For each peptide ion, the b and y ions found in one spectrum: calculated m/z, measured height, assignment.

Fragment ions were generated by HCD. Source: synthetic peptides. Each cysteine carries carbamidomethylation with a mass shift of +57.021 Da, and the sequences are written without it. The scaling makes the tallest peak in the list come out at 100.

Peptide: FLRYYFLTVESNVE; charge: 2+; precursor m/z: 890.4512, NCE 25
[148.060,5] [y1] [247.129,19] [y2] [261.160,1] [b2] [361.172,4] [y3] [417.261,5] [b3]
[448.204,8] [y4] [552.797,8] [b8^2] [577.246,8] [y5] [580.324,3] [b4] [602.332,10] [b9^2]
[666.853,20] [b10^2] [676.315,5] [y6] [710.369,9] [b11^2] [743.388,17] [b5] [767.390,10] [b12^2]
[777.362,4] [y7] [816.917,54] [y13^2] [890.456,100] [b6] [1003.540,36] [b7] [1037.515,2] [y9]
[1104.588,29] [b8] [1203.656,41] [b9] [1332.699,26] [b10] [1419.731,7] [b11] [1533.774,14] [b12]

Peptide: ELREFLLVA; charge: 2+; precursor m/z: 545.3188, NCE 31
[189.123,28] [y2] [338.177,1] [b5^2] [394.719,5] [b6^2] [399.235,2] [b3] [451.261,3] [b7^2]
[528.278,1] [b4] [675.346,7] [b5] [788.430,46] [b6] [901.514,100] [b7] [1000.583,3] [b8]

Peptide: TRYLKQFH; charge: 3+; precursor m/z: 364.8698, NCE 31
[156.077,100] [y1] [258.156,61] [b2] [303.145,29] [y2] [395.732,5] [b6^2] [421.219,46] [b3]
[431.204,6] [y3] [496.277,2] [y7^2] [534.303,22] [b4] [559.299,7] [y4] [662.398,11] [b5]

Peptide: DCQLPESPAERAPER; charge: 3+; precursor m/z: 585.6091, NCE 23
[276.065,9] [b2] [404.123,17] [b3] [506.762,4] [y9^2] [517.208,13] [b4] [571.283,1] [y10^2]
[619.810,100] [y11^2] [676.352,21] [y12^2] [740.381,21] [y13^2]

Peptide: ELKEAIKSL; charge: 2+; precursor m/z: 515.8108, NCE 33
[132.102,32] [y1] [219.134,100] [y2] [243.134,12] [b2] [347.229,59] [y3] [371.229,8] [b3]
[394.747,70] [y7^2] [406.747,5] [b7^2] [450.263,23] [b8^2] [451.289,16] [y8^2] [460.313,13] [y4]
[500.271,15] [b4] [531.350,26] [y5] [571.309,19] [b5] [660.393,59] [y6] [684.393,24] [b6]
[788.488,50] [y7] [812.488,5] [b7] [899.520,5] [b8]

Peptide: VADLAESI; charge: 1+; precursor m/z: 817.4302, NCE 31
[132.102,5] [y1] [171.113,12] [b2] [219.134,16] [y2] [286.140,100] [b3] [348.177,3] [y3]
[399.224,21] [b4] [419.214,1] [y4] [470.261,20] [b5] [599.304,9] [b6] [686.336,3] [b7]

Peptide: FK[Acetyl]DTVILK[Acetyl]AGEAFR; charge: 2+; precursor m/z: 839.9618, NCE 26
[175.119,7] [y1] [318.181,47] [b2] [322.187,7] [y2] [393.224,13] [y3] [433.208,32] [b3]
[522.267,7] [y4] [534.256,20] [b4] [579.289,38] [y5] [633.324,21] [b5] [650.326,56] [y6]
[746.408,15] [b6] [766.428,2] [y13^2] [820.431,58] [y7] [859.492,7] [b7] [933.515,80] [y8]
[1029.598,7] [b8] [1046.599,100] [y9] [1100.635,5] [b9] [1145.668,23] [y10] [1157.656,2] [b10]
[1246.715,22] [y11] [1286.699,1] [b11] [1361.742,66] [y12]

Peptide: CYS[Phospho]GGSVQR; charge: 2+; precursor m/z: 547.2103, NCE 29
[175.119,40] [y1] [303.178,38] [y2] [324.101,56] [b2] [402.246,19] [y3] [467.195,3] [y8^2]
[489.278,28] [y4] [491.100,15] [b3] [546.299,47] [y5] [603.321,83] [y6] [770.319,100] [y7]
[933.383,4] [y8]

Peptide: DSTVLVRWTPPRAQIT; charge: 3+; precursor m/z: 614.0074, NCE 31
[120.066,14] [y1] [203.066,11] [b2] [233.150,3] [y2] [304.114,7] [b3] [391.730,14] [y7^2]
[403.182,5] [b4] [516.266,1] [b5] [613.344,9] [y10^2] [662.878,31] [y11^2] [685.399,11] [y6]
[719.420,100] [y12^2] [768.954,59] [y13^2] [771.436,4] [b7] [782.452,45] [y7] [804.436,9] [b14^2]
[819.478,40] [y14^2] [860.978,5] [b15^2] [862.994,2] [y15^2] [883.500,3] [y8] [957.515,2] [b8]
[1058.563,3] [b9] [1069.579,3] [y9]